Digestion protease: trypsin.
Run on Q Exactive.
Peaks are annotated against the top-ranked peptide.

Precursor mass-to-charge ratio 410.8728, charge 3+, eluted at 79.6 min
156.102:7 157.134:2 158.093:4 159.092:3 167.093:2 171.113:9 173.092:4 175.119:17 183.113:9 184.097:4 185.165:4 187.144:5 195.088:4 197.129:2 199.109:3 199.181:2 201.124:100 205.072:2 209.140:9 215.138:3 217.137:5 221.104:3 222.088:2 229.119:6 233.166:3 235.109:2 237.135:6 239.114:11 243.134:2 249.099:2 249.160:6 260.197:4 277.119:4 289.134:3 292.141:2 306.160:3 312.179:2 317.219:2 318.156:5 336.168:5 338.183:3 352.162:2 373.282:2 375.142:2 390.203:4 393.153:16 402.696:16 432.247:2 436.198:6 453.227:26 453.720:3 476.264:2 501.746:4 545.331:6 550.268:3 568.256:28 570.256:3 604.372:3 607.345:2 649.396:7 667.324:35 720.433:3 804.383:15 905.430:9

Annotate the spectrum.
175.119 is y(1) | 306.160 is y(2) | 453.227 is y(3) | 568.256 is y(4) | 667.324 is y(5) | 804.383 is y(6) | 402.696 is y(6)^2 | 905.430 is y(7) | 501.746 is y(8)^2 | 229.119 is b(2) | 158.093 is y(1)-NH3 | 289.134 is y(2)-NH3 | 436.198 is y(3)-NH3 | 201.124 is a(2) | 171.113 is int PT-CO | 199.109 is int PT | 209.140 is int HV-CO | 221.104 is int TH-H2O | 237.135 is int HV | 239.114 is int TH | 318.156 is int PTH-H2O | 336.168 is int PTH | 338.183 is int THV | 352.162 is int HVD

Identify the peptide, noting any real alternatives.
DLPTHVDFMR (99%)

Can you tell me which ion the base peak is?
The peak at m/z 201.124 belongs to a(2), i.e. the first 2 residues (DL), charge 1+, minus CO.

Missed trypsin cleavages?
None were missed.